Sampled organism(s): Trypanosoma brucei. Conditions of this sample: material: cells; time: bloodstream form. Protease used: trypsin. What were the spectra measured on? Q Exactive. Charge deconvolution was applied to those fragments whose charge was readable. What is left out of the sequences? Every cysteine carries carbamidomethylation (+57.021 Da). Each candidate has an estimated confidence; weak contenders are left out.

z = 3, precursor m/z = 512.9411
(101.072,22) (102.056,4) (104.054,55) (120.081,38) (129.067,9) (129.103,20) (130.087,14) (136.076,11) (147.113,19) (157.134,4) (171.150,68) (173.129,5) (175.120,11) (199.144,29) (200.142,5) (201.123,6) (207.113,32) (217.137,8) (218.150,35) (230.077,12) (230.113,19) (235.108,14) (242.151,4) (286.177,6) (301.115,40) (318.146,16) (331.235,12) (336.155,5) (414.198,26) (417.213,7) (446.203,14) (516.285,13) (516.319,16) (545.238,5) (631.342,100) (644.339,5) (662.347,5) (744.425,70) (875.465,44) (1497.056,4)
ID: VVSFTQMIDNAIAK
Match confidence: very high
Modified residues: none
Chemical formula: C68H113N17O21S
Precursor mass error: -0.2 ppm
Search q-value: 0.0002
From protein: 73 kDa paraflagellar rod protein (PFRC, Q26789)
Location: 125-138
Order not shown by the fragments: F4-Q6, N10-A11
Annotation: 147.113 = y1, 218.150 = y2, 331.235 = y3, 516.319 = y5, 631.342 = y6, 744.425 = y7, 875.465 = y8, 199.144 = b2, 286.177 = b3, 662.347 = b6, 129.103 = y1-H2O, 130.087 = y1-NH3, 200.142 = y2-H2O, 201.123 = y2-NH3, 516.285 = b5-H2O, 644.339 = b6-H2O, 171.150 = a2, 207.113 = SF-CO internal, 230.077 = DN internal, 230.113 = TQ internal, 235.108 = SF internal, 301.115 = DNA internal, 318.146 = SFT-H2O internal, 336.155 = SFT internal, 414.198 = IDNA internal, 101.072 = immonium Q, 104.054 = immonium M, 120.081 = immonium F